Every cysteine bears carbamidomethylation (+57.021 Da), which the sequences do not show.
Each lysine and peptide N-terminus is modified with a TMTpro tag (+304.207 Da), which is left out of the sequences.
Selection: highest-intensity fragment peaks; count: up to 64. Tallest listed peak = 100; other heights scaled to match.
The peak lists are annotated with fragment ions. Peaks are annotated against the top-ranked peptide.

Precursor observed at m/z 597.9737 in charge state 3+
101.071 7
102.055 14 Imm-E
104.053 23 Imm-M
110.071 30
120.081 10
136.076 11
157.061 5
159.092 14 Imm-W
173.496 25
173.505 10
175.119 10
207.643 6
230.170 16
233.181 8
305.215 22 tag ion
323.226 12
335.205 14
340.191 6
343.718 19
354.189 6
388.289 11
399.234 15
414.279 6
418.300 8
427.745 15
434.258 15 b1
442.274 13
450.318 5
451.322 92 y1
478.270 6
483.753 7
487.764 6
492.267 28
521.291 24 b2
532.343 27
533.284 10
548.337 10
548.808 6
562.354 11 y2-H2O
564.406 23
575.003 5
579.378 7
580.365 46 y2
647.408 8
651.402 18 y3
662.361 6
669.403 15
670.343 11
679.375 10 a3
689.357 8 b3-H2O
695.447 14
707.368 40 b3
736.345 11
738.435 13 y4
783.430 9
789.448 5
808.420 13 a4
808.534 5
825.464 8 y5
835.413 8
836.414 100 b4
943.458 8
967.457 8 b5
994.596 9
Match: ESWEMSSAEK, probability 0.99
Monoisotopic mass: 1790.9006 Da; Precursor error: -0.7 ppm; Intensity explained: 48%; Cleavages seen: 9 of 9; From protein: Peptidyl-prolyl cis-trans isomerase FKBP4 (Fkbp4, P30416); Organism: Mus musculus; Precursor neutral mass: 1790.899 Da; Stretches of unproven order: none

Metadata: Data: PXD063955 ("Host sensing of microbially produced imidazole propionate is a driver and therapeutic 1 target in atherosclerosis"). Origin (species): Mus musculus. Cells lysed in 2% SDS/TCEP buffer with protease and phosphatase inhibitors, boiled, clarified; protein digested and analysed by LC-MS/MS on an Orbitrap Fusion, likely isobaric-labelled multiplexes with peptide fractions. Proteolytic enzyme: trypsin. The instrument in this experiment was Orbitrap Fusion; ions were fragmented by HCD.